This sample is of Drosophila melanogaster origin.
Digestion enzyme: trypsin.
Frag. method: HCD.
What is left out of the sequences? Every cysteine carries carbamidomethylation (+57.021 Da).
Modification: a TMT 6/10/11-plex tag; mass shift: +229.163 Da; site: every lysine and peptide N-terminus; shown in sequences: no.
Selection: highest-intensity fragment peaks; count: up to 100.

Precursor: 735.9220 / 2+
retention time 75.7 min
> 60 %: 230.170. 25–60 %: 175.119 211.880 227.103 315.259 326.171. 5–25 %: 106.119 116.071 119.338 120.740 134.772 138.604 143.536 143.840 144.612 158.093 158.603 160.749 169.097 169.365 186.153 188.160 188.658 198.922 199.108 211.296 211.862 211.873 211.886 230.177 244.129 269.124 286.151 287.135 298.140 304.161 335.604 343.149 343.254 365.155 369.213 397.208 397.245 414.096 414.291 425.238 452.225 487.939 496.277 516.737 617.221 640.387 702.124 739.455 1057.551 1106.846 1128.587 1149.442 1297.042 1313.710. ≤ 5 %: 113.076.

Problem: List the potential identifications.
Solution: IAPEVVLSEER
ID confidence: near certain, 99%
Could also be: nothing close

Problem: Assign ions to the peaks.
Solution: 175.119 (y1), 304.161 (y2), 1057.551 (y9), 1128.587 (y10), 343.254 (b1), 414.291 (b2), 640.387 (b4), 739.455 (b5), 158.093 (y1-NH3), 286.151 (y2-H2O), 287.135 (y2-NH3), 315.259 (a1), 298.140 (int(APE)), 326.171 (int(PEV)), 397.208 (int(APEV)), 425.238 (int(PEVV)), 230.170 (tag ion)

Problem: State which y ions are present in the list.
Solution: y1, y2, y9 and y10.

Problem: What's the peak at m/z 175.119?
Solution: The peak at m/z 175.119 comes from y1, that is, the last residue (R), charge 1+.